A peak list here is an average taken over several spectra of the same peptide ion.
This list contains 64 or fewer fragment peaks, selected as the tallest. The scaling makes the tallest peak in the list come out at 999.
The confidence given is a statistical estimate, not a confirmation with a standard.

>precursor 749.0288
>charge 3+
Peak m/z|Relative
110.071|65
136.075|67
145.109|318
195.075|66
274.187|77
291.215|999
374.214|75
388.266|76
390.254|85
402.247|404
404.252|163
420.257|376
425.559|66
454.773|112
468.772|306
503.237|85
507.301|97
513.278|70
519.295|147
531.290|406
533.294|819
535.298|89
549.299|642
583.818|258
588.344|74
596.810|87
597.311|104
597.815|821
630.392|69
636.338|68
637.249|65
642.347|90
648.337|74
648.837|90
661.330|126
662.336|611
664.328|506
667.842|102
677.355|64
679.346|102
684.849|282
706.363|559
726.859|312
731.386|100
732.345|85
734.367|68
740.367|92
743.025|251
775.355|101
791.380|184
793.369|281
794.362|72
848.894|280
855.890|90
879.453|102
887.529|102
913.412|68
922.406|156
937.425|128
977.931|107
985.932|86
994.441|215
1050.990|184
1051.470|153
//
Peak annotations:
y1 291.215
y2 420.257
y3 549.299
y4 664.328
y5 793.369
y6 922.406
y11++ 855.890
y12++ 937.425
y13++ 994.441
b3 535.298
b4++ 404.252
b5++ 468.772
b6++ 533.294
b7++ 597.815
b8++ 662.336
b9++ 726.859
b10++ 791.380
b11++ 848.894
b12++ 913.412
b13++ 977.931
y1-NH3 274.187
y2-H2O 402.247
y3-H2O 531.290
y5-H2O 775.355
y13-NH3++ 985.932
a3 507.301
p-H2O+++ 743.025
internal NYK[+144.1021]E 679.346
immonium Y 136.075
tag ion 145.109
y5 iso1 794.362
Candidates:
1. [+144.1021]-INYK[+144.1021]EEEEEEDEEK[+144.1021]	near certain, 99%
Elemental formula: C87[13C]9H149N20[15N]3O38
Matched intensity: 70%
Bond coverage: 13 of 13

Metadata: Taxonomy: Plasmodium falciparum. Precursors were fragmented using HCD.